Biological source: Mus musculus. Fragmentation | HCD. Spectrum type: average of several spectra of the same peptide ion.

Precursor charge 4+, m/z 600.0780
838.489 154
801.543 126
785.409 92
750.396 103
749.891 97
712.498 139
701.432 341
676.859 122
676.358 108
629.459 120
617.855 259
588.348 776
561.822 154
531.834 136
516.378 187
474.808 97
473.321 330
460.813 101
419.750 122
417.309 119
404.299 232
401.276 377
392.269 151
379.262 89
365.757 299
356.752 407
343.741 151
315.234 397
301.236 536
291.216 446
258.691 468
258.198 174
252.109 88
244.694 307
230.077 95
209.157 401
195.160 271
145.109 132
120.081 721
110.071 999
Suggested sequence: [iTRAQ4plex]-K[iTRAQ4plex]VITAFNDGLNHLDS[Phospho]LK[iTRAQ4plex] 99%
Modifications: an iTRAQ 4-plex tag on the N-terminus, an iTRAQ 4-plex tag on K1, phosphorylation on S15 and an iTRAQ 4-plex tag on K17 | Molecular formula: C96[13C]9H174N26[15N]3O32P | Share of listed intensity explained: 84% | Species: Mus musculus | Residues whose order the peaks leave open: D8-G9, L10-S15
Peak labels:
110.071 → H immonium
120.081 → F immonium
145.109 → tag ion
209.157 → b1^2
230.077 → internal ND
252.109 → internal NH
258.691 → b2^2
291.216 → y1
315.234 → b3^2
356.752 → b4-18^2
365.757 → b4^2
392.269 → b5-18^2
401.276 → b5^2
404.299 → y2
417.309 → b1
419.750 → y6-98^2
473.321 → y3-98
474.808 → b6^2
516.378 → b2
531.834 → b7^2
561.822 → y9-98^2
588.348 → y4-98
617.855 → b9^2
629.459 → b3
676.358 → y11-98^2
676.859 → y11-98^2 M+1
701.432 → y5-98
712.498 → b4-18
749.891 → y12-98^2
750.396 → y12-98^2 M+1
785.409 → y13-98^2
801.543 → b5
838.489 → y6-98